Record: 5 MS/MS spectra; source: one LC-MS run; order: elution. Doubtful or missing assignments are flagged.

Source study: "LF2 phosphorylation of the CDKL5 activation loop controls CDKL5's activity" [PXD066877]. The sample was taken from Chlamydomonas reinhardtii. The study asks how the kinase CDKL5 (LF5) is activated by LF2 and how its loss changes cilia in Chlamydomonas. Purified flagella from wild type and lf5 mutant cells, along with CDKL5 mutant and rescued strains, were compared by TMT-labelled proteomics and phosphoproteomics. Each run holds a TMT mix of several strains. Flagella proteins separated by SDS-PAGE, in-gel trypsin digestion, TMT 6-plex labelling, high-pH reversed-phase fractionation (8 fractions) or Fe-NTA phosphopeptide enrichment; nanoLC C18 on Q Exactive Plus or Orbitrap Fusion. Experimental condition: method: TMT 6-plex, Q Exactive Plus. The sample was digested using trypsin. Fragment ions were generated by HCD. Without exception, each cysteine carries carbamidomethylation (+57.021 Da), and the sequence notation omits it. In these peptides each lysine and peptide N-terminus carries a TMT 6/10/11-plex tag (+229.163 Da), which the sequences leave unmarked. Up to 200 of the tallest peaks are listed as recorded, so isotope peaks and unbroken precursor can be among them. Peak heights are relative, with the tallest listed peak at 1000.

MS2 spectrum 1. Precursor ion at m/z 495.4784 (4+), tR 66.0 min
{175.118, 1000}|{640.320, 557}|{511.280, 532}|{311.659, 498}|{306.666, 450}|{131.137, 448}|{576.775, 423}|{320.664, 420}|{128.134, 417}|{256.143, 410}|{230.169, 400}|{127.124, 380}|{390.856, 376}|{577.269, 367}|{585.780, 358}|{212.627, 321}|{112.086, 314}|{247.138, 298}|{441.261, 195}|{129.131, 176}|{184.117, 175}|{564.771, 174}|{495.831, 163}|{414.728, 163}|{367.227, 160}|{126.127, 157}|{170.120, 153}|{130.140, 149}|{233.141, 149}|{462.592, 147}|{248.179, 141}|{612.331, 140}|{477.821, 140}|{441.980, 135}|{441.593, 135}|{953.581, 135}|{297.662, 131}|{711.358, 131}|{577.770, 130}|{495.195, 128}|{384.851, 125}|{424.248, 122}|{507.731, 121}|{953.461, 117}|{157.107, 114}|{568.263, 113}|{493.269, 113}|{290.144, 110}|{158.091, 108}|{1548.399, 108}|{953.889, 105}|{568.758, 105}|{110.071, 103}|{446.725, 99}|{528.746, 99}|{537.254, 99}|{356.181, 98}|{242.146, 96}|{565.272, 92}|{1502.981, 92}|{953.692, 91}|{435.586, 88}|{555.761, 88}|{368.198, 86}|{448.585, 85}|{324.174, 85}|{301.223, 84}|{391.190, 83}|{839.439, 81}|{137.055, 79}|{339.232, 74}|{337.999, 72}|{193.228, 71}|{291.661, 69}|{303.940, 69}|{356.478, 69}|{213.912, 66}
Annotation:
110.071	immonium H
112.086	immonium R-NH3
126.127	reporter ion
127.124	reporter ion
128.134	reporter ion
129.131	reporter ion
130.140	reporter ion
131.137	reporter ion
157.107	y1-H2O
158.091	y1-NH3
175.118	y1
184.117	b1++
212.627	b2++
230.169	tag ion
247.138	b3-H2O++
256.143	b3++
290.144	y2
311.659	b4-H2O++
320.664	b4++
339.232	a1
356.181	b5++
367.227	b1
424.248	b2
493.269	b3-H2O
511.280	b3
537.254	y9-H3PO4++
585.780	y10-H3PO4++
640.320	b4
711.358	b5
Candidate sequences:
1. HGSEAPS(+79.97)EGRRSEDR 0.50
2. HGSEAPSEGRRS(+79.97)EDR 0.50
The fragments leave the site open.
From protein: Ion transport domain-containing protein (CHLRE_10g444850v5, A0A2K3DAR0)
Species: Chlamydomonas reinhardtii

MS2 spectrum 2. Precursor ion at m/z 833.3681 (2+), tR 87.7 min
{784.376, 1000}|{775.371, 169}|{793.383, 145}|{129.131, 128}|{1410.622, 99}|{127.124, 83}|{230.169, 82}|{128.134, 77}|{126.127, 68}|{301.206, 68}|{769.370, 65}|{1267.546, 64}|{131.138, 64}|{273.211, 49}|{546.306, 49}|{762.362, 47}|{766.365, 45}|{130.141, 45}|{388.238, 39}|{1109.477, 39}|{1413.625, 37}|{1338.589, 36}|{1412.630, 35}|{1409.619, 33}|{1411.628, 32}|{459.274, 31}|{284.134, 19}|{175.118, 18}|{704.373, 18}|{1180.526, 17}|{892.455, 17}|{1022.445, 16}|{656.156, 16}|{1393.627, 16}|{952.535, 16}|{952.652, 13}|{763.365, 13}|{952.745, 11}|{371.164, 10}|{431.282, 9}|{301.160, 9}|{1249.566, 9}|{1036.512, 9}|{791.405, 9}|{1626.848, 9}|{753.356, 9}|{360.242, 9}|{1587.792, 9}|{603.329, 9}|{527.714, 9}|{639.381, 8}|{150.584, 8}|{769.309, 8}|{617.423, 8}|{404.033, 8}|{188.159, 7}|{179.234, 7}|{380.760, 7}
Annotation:
126.127	reporter ion
127.124	reporter ion
128.134	reporter ion
129.131	reporter ion
130.141	reporter ion
131.138	reporter ion
175.118	y1
230.169	tag ion
273.211	a1
301.160	y3-H3PO4
301.206	b1
360.242	a2
388.238	b2
431.282	a3
459.274	b3
546.306	b4
603.329	b5
704.373	b6
784.376	prec-H3PO4++
791.405	b7
892.455	b8
1022.445	y12-H3PO4
1036.512	b10
1109.477	y13-H3PO4
1267.546	y15-H3PO4
1393.627	b15-H3PO4
Candidate sequences:
1. ASASGTSTSGSGSGS(+79.97)R 0.25
2. ASASGTSTSGSGS(+79.97)GSR 0.20
3. ASASGTSTSGS(+79.97)GSGSR 0.20
4. ASASGTSTS(+79.97)GSGSGSR 0.20
The fragments leave the site open.
From protein: Inositol polyphosphate-related phosphatase domain-containing protein (CHLRE_11g467546v5, A0A2K3D791)
Species: Chlamydomonas reinhardtii

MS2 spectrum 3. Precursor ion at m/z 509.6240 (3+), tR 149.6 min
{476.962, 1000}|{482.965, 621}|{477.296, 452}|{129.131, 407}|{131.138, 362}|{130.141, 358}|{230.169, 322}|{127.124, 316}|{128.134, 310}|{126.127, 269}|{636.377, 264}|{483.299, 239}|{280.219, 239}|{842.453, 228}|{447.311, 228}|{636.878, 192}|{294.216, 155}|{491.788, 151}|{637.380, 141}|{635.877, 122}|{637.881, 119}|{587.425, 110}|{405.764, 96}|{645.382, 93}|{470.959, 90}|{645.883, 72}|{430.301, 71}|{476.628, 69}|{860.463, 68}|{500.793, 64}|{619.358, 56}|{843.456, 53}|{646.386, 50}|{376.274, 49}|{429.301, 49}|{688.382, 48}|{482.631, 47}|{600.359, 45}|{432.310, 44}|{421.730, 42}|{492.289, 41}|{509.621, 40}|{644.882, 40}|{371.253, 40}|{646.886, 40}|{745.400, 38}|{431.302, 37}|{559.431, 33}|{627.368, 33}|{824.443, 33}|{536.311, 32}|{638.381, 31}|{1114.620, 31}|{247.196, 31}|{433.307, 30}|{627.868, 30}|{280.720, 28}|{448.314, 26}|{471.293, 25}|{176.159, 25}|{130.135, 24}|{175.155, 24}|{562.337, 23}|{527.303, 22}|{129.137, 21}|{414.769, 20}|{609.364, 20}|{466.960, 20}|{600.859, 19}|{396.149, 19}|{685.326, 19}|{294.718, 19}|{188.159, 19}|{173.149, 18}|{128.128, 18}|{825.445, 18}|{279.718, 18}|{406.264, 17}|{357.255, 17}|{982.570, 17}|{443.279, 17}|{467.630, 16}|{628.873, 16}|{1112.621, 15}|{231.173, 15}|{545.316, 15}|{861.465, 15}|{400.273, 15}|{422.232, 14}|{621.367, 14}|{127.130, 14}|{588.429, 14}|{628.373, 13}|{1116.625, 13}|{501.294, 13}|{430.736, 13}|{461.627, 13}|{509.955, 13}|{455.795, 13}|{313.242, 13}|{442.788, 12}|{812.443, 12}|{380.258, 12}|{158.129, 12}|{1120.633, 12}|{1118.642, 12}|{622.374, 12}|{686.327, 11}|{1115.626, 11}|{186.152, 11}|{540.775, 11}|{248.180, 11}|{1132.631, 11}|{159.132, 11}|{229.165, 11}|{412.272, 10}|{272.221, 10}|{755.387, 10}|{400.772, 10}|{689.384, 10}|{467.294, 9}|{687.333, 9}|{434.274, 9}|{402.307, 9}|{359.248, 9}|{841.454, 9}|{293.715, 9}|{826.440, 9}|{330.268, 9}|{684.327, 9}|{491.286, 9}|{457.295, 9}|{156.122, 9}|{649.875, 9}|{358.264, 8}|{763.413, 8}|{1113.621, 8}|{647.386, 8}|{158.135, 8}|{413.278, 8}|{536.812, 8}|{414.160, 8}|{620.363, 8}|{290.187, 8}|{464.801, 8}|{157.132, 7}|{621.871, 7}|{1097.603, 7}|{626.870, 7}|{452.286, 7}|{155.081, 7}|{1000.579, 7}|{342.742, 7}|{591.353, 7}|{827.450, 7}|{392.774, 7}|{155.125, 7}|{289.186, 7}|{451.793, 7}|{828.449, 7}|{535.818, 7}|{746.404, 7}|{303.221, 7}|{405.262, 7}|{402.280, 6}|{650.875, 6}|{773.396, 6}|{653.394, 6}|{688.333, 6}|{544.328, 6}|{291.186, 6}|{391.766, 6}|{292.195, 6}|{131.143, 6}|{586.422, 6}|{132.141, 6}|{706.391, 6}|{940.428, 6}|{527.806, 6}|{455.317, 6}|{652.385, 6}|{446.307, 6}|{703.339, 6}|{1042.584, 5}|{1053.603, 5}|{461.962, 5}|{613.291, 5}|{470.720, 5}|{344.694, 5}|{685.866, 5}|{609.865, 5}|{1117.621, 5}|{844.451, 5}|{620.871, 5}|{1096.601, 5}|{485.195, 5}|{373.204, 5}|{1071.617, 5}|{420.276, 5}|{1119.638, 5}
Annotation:
126.127	reporter ion
127.124	reporter ion
127.130	reporter ion
128.128	reporter ion
128.134	reporter ion
129.131	reporter ion
129.137	reporter ion
130.135	reporter ion
130.141	reporter ion
131.138	reporter ion
131.143	reporter ion
132.141	reporter ion 13C
155.081	internal PG
230.169	tag ion
231.173	tag ion 13C
294.216	b1++
294.718	b1++ 13C
342.742	b2++
344.694	y5-H3PO4++
358.264	y1-H2O
359.248	y1-NH3
371.253	b3++
373.204	y6-H3PO4++
376.274	y1
405.764	b4-H3PO4++
406.264	b4-H3PO4++ 13C
421.730	y7-H3PO4++
422.232	y7-H3PO4++ 13C
429.301	y2-H2O
434.274	b5-H3PO4++
447.311	y2
448.314	y2 13C
470.720	y7++
476.962	prec-H3PO4+++
477.296	prec-H3PO4+++ 13C
491.788	b6-H3PO4++
492.289	b6-H3PO4++ 13C
509.621	prec+++
509.955	prec+++ 13C
527.303	b7-H3PO4++
527.806	b7-H3PO4++ 13C
540.775	b6++
544.328	y3-H2O
545.316	y3-NH3
559.431	a1
562.337	y3
587.425	b1
588.429	b1 13C
619.358	y4
620.363	y4 13C
688.382	y5-H3PO4
689.384	y5-H3PO4 13C
745.400	y6-H3PO4
746.404	y6-H3PO4 13C
842.453	y7-H3PO4
843.456	y7-H3PO4 13C
844.451	y7-H3PO4 13C2
940.428	y7
982.570	b6-H3PO4
1053.603	b7-H3PO4
Candidate sequences:
1. KPGS(+79.97)GDAK 0.99
Precursor error: +1.8 ppm
From protein: Flagellar associated protein (CHLRE_05g238280v5, A0A2K3DSZ7)
Species: Chlamydomonas reinhardtii

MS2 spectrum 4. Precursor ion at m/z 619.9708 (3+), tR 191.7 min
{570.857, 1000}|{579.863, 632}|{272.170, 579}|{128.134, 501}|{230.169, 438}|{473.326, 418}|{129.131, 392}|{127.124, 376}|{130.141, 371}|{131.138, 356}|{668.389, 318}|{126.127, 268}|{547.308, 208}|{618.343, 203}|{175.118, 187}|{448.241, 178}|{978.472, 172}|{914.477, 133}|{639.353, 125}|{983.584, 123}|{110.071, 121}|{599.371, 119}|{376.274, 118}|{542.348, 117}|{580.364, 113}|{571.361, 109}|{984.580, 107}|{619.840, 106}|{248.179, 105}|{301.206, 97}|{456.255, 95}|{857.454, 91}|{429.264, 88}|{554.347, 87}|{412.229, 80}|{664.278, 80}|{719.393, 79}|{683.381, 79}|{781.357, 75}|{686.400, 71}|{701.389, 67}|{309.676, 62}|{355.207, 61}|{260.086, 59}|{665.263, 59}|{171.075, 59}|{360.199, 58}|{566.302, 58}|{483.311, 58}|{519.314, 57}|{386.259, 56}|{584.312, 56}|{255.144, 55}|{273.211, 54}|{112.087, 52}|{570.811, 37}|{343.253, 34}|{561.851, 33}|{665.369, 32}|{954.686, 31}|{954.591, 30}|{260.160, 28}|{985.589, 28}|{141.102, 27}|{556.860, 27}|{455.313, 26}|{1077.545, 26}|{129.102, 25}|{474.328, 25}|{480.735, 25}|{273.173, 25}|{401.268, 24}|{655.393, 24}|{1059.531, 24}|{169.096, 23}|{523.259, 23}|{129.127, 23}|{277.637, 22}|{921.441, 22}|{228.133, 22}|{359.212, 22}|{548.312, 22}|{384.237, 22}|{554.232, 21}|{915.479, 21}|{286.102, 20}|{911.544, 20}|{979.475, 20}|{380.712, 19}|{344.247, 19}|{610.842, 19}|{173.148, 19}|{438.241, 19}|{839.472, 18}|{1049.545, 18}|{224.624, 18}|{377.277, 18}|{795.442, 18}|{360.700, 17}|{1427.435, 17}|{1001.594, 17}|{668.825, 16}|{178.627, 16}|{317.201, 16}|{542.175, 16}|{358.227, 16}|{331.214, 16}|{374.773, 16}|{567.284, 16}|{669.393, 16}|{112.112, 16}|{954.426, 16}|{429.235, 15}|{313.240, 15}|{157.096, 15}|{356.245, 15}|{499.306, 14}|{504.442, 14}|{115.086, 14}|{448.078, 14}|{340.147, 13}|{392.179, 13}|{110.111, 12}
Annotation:
112.087	immonium R-NH3
126.127	reporter ion
127.124	reporter ion
128.134	reporter ion
129.127	reporter ion
129.131	reporter ion
130.141	reporter ion
131.138	reporter ion
175.118	y1
230.169	tag ion
255.144	y2-NH3
260.086	internal SDG
272.170	y2
273.173	y2 13C
273.211	a1
301.206	b1
355.207	y3-H3PO4
448.241	b2
456.255	y4-H3PO4
483.311	b3-CH4SO
519.314	a3
547.308	b3
548.312	b3 13C
554.232	y4
554.347	b4-CH4SO
584.312	y5-H3PO4
618.343	b4
655.393	b5-CH4SO
664.278	y5-H2O
665.263	y5-NH3
683.381	y6-H3PO4
719.393	b5
781.357	y6
839.472	y8-H3PO4
857.454	b7-CH4SO
914.477	b8-CH4SO
915.479	b8-CH4SO 13C
978.472	b8
979.475	b8 13C
1049.545	a9
1059.531	b9-H2O
1077.545	b9
Candidate sequences:
1. AM(+15.99)VATSDGVVQTT(+79.97)PR 0.98
Precursor error: -0.0 ppm
From protein: Uncharacterized protein (CHLRE_03g159000v5, A0A2K3DW89)
Species: Chlamydomonas reinhardtii

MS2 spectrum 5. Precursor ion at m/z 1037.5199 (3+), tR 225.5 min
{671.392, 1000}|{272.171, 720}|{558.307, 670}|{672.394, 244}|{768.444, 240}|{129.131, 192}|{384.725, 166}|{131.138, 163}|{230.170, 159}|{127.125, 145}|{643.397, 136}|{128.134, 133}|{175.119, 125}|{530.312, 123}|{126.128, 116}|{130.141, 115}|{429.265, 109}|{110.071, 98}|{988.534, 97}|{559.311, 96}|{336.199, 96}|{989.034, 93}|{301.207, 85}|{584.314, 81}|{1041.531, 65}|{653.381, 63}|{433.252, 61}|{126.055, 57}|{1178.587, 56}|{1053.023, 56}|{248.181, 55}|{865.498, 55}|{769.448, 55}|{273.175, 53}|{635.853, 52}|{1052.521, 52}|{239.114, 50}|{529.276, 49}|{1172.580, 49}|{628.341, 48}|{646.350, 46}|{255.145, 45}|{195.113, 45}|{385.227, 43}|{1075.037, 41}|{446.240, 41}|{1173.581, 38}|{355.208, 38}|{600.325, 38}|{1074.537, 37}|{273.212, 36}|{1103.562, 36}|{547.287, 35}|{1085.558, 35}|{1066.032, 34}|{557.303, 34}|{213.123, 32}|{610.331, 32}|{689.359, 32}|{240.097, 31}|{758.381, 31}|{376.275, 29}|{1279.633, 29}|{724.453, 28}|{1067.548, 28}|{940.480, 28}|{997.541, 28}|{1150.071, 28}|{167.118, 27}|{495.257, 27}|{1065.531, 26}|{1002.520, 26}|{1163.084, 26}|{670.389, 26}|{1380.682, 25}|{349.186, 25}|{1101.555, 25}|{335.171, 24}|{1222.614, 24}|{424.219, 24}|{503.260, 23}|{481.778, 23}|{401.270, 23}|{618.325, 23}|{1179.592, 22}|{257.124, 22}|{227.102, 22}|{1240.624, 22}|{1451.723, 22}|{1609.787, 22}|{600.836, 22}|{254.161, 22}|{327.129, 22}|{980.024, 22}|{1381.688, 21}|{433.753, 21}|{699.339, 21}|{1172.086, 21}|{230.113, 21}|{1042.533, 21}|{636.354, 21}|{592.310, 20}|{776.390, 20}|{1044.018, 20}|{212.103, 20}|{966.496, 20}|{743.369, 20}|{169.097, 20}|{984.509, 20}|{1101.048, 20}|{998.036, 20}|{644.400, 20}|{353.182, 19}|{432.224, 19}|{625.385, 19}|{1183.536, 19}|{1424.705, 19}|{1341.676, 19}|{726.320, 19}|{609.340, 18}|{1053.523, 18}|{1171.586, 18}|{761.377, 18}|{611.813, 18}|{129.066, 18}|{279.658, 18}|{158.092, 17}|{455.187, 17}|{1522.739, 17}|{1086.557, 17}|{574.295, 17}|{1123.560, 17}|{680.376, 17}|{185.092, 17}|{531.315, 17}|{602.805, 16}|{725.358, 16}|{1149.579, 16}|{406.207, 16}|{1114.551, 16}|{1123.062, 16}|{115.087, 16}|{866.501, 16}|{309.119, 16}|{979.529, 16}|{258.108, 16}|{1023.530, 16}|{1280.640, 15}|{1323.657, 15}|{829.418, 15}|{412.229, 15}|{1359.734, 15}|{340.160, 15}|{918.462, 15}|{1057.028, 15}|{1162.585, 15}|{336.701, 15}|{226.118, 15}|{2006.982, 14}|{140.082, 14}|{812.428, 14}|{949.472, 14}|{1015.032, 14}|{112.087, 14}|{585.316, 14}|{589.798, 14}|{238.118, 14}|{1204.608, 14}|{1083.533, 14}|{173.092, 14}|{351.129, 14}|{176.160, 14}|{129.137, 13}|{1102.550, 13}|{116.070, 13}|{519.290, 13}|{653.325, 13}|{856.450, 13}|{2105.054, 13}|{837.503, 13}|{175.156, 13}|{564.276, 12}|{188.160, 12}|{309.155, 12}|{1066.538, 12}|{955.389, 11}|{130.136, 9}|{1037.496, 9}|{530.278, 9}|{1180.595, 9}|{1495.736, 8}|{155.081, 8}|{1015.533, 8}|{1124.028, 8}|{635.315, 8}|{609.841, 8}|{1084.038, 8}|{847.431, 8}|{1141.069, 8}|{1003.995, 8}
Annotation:
110.071	immonium H
112.087	immonium R-NH3
126.128	reporter ion
127.125	reporter ion
128.134	reporter ion
129.131	reporter ion
129.137	reporter ion
130.136	reporter ion
130.141	reporter ion
131.138	reporter ion
155.081	internal PG
158.092	y1-NH3
167.118	internal PP-CO
173.092	internal AT
175.119	y1
195.113	internal PP
212.103	internal TQ-H2O
230.113	internal TQ
230.170	tag ion
239.114	internal TH
240.097	internal QE-H2O
254.161	y2-H2O
255.145	y2-NH3
258.108	internal QE
272.171	y2
273.175	y2 13C
273.212	a1
301.207	b1
340.160	internal TTH
349.186	internal PPPG
355.208	y3-H2O
401.270	a2
429.265	b2
446.240	internal PPPPG
530.312	a3
531.315	a3 13C
557.303	y5-H2O
558.307	b3
559.311	b3 13C
611.813	y11-H2O++
628.341	y6-H2O
643.397	a4
644.400	a4 13C
646.350	y6
653.381	b4-H2O
671.392	b4
672.394	b4 13C
743.369	y7-H2O
761.377	y7
768.444	b5
769.448	b5 13C
837.503	a6
856.450	y8-H2O
865.498	b6
866.501	b6 13C
984.509	y9-H2O
1002.520	y9
1074.537	y22-H3PO4++
1075.037	y22-H3PO4++ 13C
1085.558	y10-H2O
1086.557	y10-H2O 13C
1103.562	y10
1123.062	y23-H3PO4++
1123.560	y23-H3PO4++ 13C
1171.586	y24-H3PO4++
1172.086	y24-H3PO4++ 13C
1172.580	y24-H3PO4++ 13C2
1222.614	y11-H2O
1240.624	y11
1279.633	b10-H2O
1280.640	b10-H2O 13C
1323.657	y12-H2O
1341.676	y12
1424.705	y13-H2O
1495.736	y14-H2O
Candidate sequences:
1. AQELPPPPGT(+79.97)AASAATTHTQLDATTTPR 0.30
2. AQELPPPPGTAASAAT(+79.97)THTQLDATTTPR 0.25
3. AQELPPPPGTAAS(+79.97)AATTHTQLDATTTPR 0.15
4. AQELPPPPGTAASAATTHTQLDATTT(+79.97)PR 0.15
The fragments leave the site open.